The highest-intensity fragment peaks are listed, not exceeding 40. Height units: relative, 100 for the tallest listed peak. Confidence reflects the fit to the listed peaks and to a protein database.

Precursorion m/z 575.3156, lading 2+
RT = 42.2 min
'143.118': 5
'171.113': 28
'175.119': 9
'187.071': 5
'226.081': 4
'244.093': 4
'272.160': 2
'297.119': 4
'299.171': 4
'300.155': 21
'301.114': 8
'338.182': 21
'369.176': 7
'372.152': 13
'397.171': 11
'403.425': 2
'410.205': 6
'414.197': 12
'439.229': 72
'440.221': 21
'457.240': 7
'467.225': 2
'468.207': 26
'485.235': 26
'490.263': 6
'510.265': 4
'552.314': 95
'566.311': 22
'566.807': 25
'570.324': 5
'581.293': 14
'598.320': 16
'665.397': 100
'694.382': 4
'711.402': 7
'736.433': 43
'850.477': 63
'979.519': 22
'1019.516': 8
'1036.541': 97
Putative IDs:
* IGENALLTYR | very high
Monoisotopic mass: 1148.6190 Da
Mass error: -2.0 ppm
Share of listed intensity explained: 95%
Precursor neutral mass: 1148.617 Da
Fragment matches: 143.118 a2, 171.113 b2, 175.119 y1, 187.071 int GE, 226.081 int EN-H2O, 244.093 int EN, 272.160 a3, 299.171 int NAL, 300.155 b3, 301.114 int GEN, 338.182 y2, 372.152 int GENA, 397.171 b4-NH3, 414.197 b4, 439.229 y3, 457.240 a5, 467.225 b5-H2O, 468.207 b5-NH3, 485.235 b5, 490.263 y8 2+, 510.265 y9-NH3 2+, 552.314 y4, 566.311 precursor-H2O 2+, 566.807 precursor-NH3 2+, 570.324 a6, 581.293 b6-NH3, 598.320 b6, 665.397 y5, 694.382 b7-NH3, 711.402 b7, 736.433 y6, 850.477 y7, 979.519 y8, 1019.516 y9-NH3, 1036.541 y9

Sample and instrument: Sample organism: Homo sapiens. The peptide ions were fragmented by HCD.